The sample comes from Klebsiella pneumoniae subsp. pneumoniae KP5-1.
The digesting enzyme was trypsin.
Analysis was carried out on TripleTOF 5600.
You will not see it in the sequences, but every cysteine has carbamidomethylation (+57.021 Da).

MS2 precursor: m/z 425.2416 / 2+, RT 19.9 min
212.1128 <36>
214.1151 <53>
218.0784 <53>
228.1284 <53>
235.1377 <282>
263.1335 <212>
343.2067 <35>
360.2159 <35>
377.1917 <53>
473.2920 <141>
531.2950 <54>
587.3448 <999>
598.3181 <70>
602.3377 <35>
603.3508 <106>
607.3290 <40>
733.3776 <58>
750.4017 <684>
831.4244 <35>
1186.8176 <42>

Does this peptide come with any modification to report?
Nope.

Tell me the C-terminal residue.
That is lysine (K).

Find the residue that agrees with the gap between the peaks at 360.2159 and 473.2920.
Peak-to-peak difference 113.0761; matches leucine or isoleucine (L/I), residue mass 113.0841.

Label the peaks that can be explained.
internal-NV at 214.1151, internal-NI at 228.1284, a_2 at 235.1377, b_2 at 263.1335, y_3 at 360.2159, y_4 at 473.2920, y_5 at 587.3448, y_6-NH3 at 733.3776, y_6 at 750.4017

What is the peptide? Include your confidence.
#1 VYNINVK: 99%

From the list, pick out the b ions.
b2.

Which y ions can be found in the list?
y3, y4, y5 and y6.

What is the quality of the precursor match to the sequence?
-8.2 ppm, based on a calculated m/z of 425.2451.

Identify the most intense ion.
mz=587.3448; ion=y_5; description=the last 5 residues (NINVK), charge 1+